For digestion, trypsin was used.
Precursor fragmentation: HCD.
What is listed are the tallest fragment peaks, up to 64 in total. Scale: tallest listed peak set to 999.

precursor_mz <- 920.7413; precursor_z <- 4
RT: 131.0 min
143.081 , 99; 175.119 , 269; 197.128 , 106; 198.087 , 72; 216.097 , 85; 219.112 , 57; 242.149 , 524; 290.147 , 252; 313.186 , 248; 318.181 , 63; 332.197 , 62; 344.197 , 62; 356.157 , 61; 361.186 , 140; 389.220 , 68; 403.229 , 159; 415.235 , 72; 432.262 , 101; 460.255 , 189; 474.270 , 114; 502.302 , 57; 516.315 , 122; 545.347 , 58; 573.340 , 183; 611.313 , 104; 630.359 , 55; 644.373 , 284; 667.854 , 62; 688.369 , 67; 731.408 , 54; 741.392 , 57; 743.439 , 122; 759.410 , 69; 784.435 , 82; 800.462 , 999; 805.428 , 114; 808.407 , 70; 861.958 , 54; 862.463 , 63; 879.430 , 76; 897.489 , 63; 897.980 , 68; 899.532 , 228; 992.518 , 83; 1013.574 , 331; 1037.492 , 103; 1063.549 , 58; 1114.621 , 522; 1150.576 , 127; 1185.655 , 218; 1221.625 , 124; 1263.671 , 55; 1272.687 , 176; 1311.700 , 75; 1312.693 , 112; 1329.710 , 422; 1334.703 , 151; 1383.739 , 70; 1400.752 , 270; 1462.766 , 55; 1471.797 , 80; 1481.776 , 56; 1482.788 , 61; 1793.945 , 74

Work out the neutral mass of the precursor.
3678.936 Da, i.e. (m/z − 1.00728) × 4.

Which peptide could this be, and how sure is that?
1) AAVAFLGTAIDAGHTNVLALQSSAAGSATNVGVQILDR	very high, 99%

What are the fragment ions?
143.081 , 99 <b_2+>; 175.119 , 269 <y_1+>; 197.128 , 106 <?>; 198.087 , 72 <internal TN-H2O>; 216.097 , 85 <internal TN>; 219.112 , 57 <internal AF>; 242.149 , 524 <b_3+>; 290.147 , 252 <y_2+>; 313.186 , 248 <b_4+>; 318.181 , 63 <internal VAF>; 332.197 , 62 <internal AFL>; 344.197 , 62 <?>; 356.157 , 61 <?>; 361.186 , 140 <?>; 389.220 , 68 <internal AVAF>; 403.229 , 159 <y_3+>; 415.235 , 72 <?>; 432.262 , 101 <a_5+>; 460.255 , 189 <b_5+>; 474.270 , 114 <?>; 502.302 , 57 <?>; 516.315 , 122 <y_4+>; 545.347 , 58 <a_6+>; 573.340 , 183 <b_6+>; 611.313 , 104 <?>; 630.359 , 55 <b_7+>; 644.373 , 284 <y_5+>; 667.854 , 62 <?>; 688.369 , 67 <?>; 731.408 , 54 <b_8+>; 741.392 , 57 <?>; 743.439 , 122 <y_6+>; 759.410 , 69 <?>; 784.435 , 82 <b_9-H2O+>; 800.462 , 999 <y_7+>; 805.428 , 114 <b_17++>; 808.407 , 70 <?>; 861.958 , 54 <b_18++>; 862.463 , 63 <b_18++ M+1>; 879.430 , 76 <?>; 897.489 , 63 <b_19++>; 897.980 , 68 <?>; 899.532 , 228 <y_8+>; 992.518 , 83 <?>; 1013.574 , 331 <y_9+>; 1037.492 , 103 <?>; 1063.549 , 58 <?>; 1114.621 , 522 <y_10+>; 1150.576 , 127 <?>; 1185.655 , 218 <y_11+>; 1221.625 , 124 <?>; 1263.671 , 55 <?>; 1272.687 , 176 <y_12+>; 1311.700 , 75 <y_13-H2O+>; 1312.693 , 112 <y_13-NH3+>; 1329.710 , 422 <y_13+>; 1334.703 , 151 <?>; 1383.739 , 70 <?>; 1400.752 , 270 <y_14+>; 1462.766 , 55 <?>; 1471.797 , 80 <y_15+>; 1481.776 , 56 <?>; 1482.788 , 61 <?>; 1793.945 , 74 <b_19+>

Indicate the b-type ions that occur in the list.
b2, b3, b4, b5, b6, b7, b8, b17, b18 and b19.

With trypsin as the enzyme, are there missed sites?
No site was missed.